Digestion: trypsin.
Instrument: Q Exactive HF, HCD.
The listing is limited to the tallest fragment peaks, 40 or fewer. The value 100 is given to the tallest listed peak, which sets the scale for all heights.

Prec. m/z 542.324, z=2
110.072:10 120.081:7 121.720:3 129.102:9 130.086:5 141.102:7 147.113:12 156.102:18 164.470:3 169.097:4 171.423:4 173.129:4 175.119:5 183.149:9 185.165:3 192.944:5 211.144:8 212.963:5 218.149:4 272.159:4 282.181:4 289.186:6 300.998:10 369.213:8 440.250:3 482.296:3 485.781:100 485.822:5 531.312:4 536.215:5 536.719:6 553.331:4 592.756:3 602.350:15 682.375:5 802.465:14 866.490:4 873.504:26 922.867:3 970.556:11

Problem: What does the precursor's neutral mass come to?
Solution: It comes to 1082.633 Da, via (m/z − 1.00728) × 2.

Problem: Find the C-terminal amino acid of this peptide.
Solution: Lysine (K)

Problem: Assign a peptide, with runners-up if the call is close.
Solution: LPAK(+72.02)AIEAAK (0.90)

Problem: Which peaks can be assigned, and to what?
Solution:
129.102	y1-H2O
130.086	y1-NH3
141.102	internal-PA-CO
147.113	y1
169.097	internal-PA
183.149	a2
211.144	b2
218.149	y2
272.159	y3-NH3
282.181	b3
289.186	y3
369.213	internal-PAK(+72.02)
440.250	internal-PAK(+72.02)A
482.296	b4
485.781	y9++
531.312	y5
553.331	b5
602.350	y6
682.375	internal-PAK(+72.02)AIE
802.465	y7
866.490	b8
873.504	y8
970.556	y9

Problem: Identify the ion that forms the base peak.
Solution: It is y9++ at m/z 485.781: the last 9 residues (PAKAIEAAK), charge 2+.

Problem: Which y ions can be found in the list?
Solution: y1, y2, y3, y5, y6, y7, y8 and y9.